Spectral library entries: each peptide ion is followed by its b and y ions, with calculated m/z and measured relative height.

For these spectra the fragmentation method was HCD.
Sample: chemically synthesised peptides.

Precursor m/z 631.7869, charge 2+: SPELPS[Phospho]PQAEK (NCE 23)
147.113	40	y1
185.092	110	b2
276.155	40	y2
314.135	450	b3
347.193	50	y3
418.681	120	y7++
427.219	549	b4
539.744	30	y9++
572.304	100	y5
588.271	160	y10++
836.355	999	y7
949.439	160	y8
1078.482	90	y9
1116.461	30	b10

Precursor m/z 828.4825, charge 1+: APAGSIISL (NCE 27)
169.097	60	b2
219.134	20	y2
240.134	70	b3
297.156	100	b4
332.218	40	y3
384.188	270	b5
445.302	20	y4
497.272	999	b6
532.334	10	y5
589.356	30	y6
610.356	999	b7
660.393	20	y7
697.388	310	b8
757.445	110	y8

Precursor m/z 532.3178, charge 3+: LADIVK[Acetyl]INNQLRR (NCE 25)
185.128	110	b2
300.155	70	b3
413.239	20	b4
457.270	30	y7++
542.323	110	y8++
591.857	270	y9++
648.399	150	y10++
705.912	999	y11++
741.431	450	y12++

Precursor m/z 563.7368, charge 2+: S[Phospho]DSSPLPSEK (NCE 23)
147.113	80	y1
276.155	30	y2
283.033	220	b2
363.187	40	y3
370.065	110	b3
457.097	90	b4
460.240	759	y4
573.324	70	y5
667.233	80	b6
670.377	999	y6
757.409	340	y7
844.441	90	y8

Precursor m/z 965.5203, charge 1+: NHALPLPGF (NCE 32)
252.109	390	b2
320.160	649	y3
323.146	999	b3
436.230	480	b4
530.297	90	y5
533.283	70	b5
646.367	130	b6

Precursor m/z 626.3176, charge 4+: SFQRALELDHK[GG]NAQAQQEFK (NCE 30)
147.113	190	y1
235.108	150	b2
260.137	40	b4++
294.181	370	y2
295.656	70	b5++
340.174	30	y5++
352.198	50	b6++
375.693	50	y6++
416.719	90	b7++
423.224	110	y3
439.722	20	y7++
473.261	20	b8++
475.241	20	y8++
518.599	40	b12+++
519.267	70	b4
542.278	180	b13+++
551.282	350	y4
584.964	120	b14+++
590.305	190	b5
599.304	130	b10++
608.643	110	b15+++
651.329	50	b16+++
653.331	60	y10++
679.341	410	y5
694.016	30	b17+++
703.389	220	b6
714.035	30	y17+++
720.373	150	b11++
721.860	120	y11++
737.030	60	b18+++
750.378	999	y6
756.721	460	y18+++
777.395	240	b12++
779.374	140	y12++
805.744	110	y19+++
812.913	280	b13++
832.431	280	b7
835.916	130	y13++
876.942	200	b14++
878.437	140	y7
900.437	120	y14++
912.461	140	b15++
945.515	50	b8
949.474	60	y8
976.490	70	b16++
1060.542	150	b9
1063.517	60	y9
1197.601	30	b10

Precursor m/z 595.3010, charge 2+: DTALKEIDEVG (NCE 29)
175.108	360	y2
217.082	200	b2
288.119	100	b3
304.150	10	y3
401.203	100	b4
443.729	60	b8++
508.251	100	b9++
529.298	20	b5
658.341	100	b6
771.425	210	b7
789.399	60	y7
886.452	250	b8
973.520	50	y9
1015.494	999	b9

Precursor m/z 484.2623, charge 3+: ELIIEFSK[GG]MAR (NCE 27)
175.119	180	y1
243.134	729	b2
246.156	260	y2
310.171	120	y4++
353.687	360	y5++
356.218	170	b3
377.197	529	y3
427.221	729	y6++
469.302	20	b4
491.742	430	y7++
548.284	999	y8++
598.345	30	b5
604.826	280	y9++
619.334	280	y4
706.366	549	y5
853.435	869	y6
982.477	689	y7
1095.562	70	y8

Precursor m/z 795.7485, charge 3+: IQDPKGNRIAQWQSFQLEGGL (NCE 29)
132.102	609	y1
189.123	420	y2
242.150	280	b2
246.145	310	y3
357.177	430	b3
375.187	140	y4
488.271	90	y5
611.339	120	b11++
616.330	50	y6
704.378	90	b12++
768.408	420	b13++
811.924	509	b14++
885.458	370	b15++
909.490	50	b8
949.487	999	b16++
1006.029	210	b17++
1015.034	50	y18++
1022.574	50	b9
1070.550	130	b18++
1093.611	50	b10
1099.061	70	b19++
1127.572	80	b20++
1221.670	80	b11

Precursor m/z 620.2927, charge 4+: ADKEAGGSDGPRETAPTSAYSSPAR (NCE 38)
172.108	40	y3++
175.119	190	y1
187.071	30	b2
246.156	40	y2
315.166	70	b3
343.209	240	y3
430.241	330	y4
444.209	180	b4
470.230	30	y9++
515.246	70	b5
517.273	999	y5
571.265	10	b12++
572.267	40	b6
629.289	60	b7
636.301	10	y19+++
680.336	599	y6
686.310	90	b14++
721.829	250	b15++
751.373	150	y7
831.348	50	b9
838.405	170	y8
864.395	30	b18++
939.453	40	y9
1082.499	20	y22++
1442.651	20	b15

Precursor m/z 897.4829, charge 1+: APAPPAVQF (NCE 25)
169.097	20	b2
337.187	60	b4
434.240	20	b5
505.277	80	b6
561.303	40	y5
604.345	320	b7
658.356	999	y6
729.393	80	y7
732.404	130	b8
826.446	30	y8

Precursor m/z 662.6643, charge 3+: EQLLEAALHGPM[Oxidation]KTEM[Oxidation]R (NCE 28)
175.119	30	y1
258.108	340	b2
322.154	60	y2
371.193	160	b3
484.277	20	b4
491.228	90	y8++
559.758	150	y9++
616.300	120	y10++
651.818	190	y11++
687.337	659	y12++
751.858	999	y13++
808.400	809	y14++
864.942	659	y15++
924.428	30	y7
981.449	110	y8
1118.508	20	y9